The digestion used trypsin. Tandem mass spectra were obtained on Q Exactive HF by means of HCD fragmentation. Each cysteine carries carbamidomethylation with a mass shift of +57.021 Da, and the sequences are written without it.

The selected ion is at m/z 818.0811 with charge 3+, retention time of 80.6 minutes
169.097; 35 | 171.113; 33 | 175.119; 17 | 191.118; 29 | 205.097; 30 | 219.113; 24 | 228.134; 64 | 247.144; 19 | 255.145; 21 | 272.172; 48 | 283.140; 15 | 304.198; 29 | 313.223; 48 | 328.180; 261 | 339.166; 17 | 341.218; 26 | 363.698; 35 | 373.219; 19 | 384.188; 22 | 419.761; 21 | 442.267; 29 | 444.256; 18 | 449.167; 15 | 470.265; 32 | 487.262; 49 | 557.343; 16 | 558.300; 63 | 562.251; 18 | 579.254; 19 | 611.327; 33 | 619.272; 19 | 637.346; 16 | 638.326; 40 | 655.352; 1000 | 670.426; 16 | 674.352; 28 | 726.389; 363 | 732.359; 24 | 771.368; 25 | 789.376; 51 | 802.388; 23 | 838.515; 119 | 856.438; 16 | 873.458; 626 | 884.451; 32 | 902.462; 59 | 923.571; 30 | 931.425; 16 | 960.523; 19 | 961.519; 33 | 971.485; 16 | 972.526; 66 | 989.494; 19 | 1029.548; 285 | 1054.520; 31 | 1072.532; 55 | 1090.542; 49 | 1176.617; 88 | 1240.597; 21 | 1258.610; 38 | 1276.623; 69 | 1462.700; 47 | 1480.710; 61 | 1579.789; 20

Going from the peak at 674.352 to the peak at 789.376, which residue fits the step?
A gap of 115.024 fits aspartate (D), residue mass 115.027.

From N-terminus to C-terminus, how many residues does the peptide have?
The peptide has 23 residues.

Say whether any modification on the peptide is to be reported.
No, there is none to report.

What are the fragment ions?
169.097  internal-AP
171.113  b2
175.119  y1
191.118  internal-FA-CO
205.097  internal-GF
219.113  internal-FA
228.134  b3
247.144  internal-VF
255.145  y2-NH3
272.172  y2
283.140  internal-PAN
313.223  a4
328.180  y6++
341.218  b4
363.698  y7++
373.219  y3
384.188  internal-PANT
442.267  a5
449.167  internal-EGFD
470.265  b5
487.262  y4
558.300  y5
637.346  y6-H2O
638.326  y6-NH3
655.352  y6
674.352  b7
726.389  y7
771.368  b8-H2O
789.376  b8
856.438  y8-NH3
873.458  y8
884.451  b9-H2O
902.462  b9
971.485  b10-H2O
972.526  y9
989.494  b10
1029.548  y10
1072.532  b11-H2O
1090.542  b11
1176.617  y11
1258.610  b12-H2O
1276.623  b12
1462.700  b14-H2O
1480.710  b14
1579.789  b15

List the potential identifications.
GLGLEGFDISTWFGVFAPANTPR
Match confidence: 0.99

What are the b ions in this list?
b2, b3, b4, b5, b7, b8, b9, b10, b11, b12, b14 and b15.